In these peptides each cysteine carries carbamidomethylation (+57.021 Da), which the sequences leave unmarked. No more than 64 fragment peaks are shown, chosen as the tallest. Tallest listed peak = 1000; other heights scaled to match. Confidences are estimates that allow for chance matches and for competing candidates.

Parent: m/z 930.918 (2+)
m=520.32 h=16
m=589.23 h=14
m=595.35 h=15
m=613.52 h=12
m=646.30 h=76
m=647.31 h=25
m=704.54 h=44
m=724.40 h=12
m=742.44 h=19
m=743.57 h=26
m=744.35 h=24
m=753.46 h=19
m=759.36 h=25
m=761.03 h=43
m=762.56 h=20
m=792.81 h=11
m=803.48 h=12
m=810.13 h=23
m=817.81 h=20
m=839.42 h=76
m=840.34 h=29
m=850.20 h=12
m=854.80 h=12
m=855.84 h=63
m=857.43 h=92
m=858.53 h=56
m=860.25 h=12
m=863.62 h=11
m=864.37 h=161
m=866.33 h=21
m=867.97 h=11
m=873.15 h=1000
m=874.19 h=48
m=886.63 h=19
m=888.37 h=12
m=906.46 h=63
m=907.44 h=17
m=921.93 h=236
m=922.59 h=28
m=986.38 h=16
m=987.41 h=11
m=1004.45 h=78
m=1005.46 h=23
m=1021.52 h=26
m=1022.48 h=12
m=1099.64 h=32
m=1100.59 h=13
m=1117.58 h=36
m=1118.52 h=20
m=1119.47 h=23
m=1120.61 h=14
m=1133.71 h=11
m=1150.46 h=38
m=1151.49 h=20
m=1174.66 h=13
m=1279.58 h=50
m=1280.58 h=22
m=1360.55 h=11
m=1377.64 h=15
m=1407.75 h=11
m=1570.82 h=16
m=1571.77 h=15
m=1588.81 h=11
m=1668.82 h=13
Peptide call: ELLKEEDFLGS[+79.9663]TEDR
Probability correct: 0.90
Could also be: ELLKEEDFLGST[+79.9663]EDR (0.10)
Chemical formula: C76H122N19O33P
Monoisotopic mass: 1859.8190 Da
Matched intensity: 33%
Backbone bonds with an ion: 4 of 14
Protein: Macrophage receptor MARCO (Marco, Q60754)
Location: 5-19
Taxon: Mus musculus
Peaks accounted for (top candidate): 589.23 = y5-H3PO4, 646.30 = y6-H3PO4, 647.31 = y6-H3PO4 isotope, 704.54 = y12-H3PO4²⁺, 759.36 = y7-H3PO4, 761.03 = y13-H3PO4²⁺, 857.43 = b7 or y7, 866.33 = y14²⁺, 906.46 = y8-H3PO4, 907.44 = y8-H3PO4 isotope, 921.93 = p-H2O²⁺, 1021.52 = y9-H3PO4, 1022.48 = y9-H3PO4 isotope, 1099.64 = b9-H2O, 1117.58 = b9, 1118.52 = b9 isotope, 1119.47 = y9, 1120.61 = y9 isotope, 1150.46 = y10-H3PO4, 1151.49 = y10-H3PO4 isotope, 1174.66 = b10, 1279.58 = y11-H3PO4, 1280.58 = y11-H3PO4 isotope, 1407.75 = y12-H3PO4, 1588.81 = b14-H3PO4

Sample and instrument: The specimen is from Mus musculus. Sample conditions: strain: JAWS II; extract: TiO2 phosphopeptide enrichment. Recorded on LTQ Orbitrap Elite. Fragment tolerance: 0.5 m/z.